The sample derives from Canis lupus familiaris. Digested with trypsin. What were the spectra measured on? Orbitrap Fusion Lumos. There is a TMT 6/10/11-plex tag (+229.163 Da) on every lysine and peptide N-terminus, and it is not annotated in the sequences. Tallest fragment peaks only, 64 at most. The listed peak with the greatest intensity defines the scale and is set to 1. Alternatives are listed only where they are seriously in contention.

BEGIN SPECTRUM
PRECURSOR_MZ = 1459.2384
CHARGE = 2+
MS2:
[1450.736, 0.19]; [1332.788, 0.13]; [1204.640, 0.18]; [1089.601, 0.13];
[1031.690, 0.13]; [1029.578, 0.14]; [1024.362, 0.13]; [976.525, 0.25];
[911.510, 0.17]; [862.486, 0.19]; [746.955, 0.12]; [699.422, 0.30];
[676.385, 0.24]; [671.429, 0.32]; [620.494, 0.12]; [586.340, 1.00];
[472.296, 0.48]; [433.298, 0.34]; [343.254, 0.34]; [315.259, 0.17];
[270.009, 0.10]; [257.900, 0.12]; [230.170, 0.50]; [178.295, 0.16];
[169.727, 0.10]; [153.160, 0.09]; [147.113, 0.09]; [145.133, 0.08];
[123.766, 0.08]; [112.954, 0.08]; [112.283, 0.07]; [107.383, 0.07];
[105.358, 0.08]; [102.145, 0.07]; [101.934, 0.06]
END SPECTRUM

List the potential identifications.
LENLPDTEDQETVDINSVNEGK (firm)

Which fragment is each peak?
230.170 (intact tag), 315.259 (a1), 343.254 (b1), 433.298 (y2), 472.296 (b2), 586.340 (b3), 671.429 (a4), 676.385 (y4), 699.422 (b4), 862.486 (y6), 911.510 (b6), 976.525 (y7), 1089.601 (y8), 1204.640 (y9), 1450.736 (precursor-17^2)

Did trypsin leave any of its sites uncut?
Zero missed sites.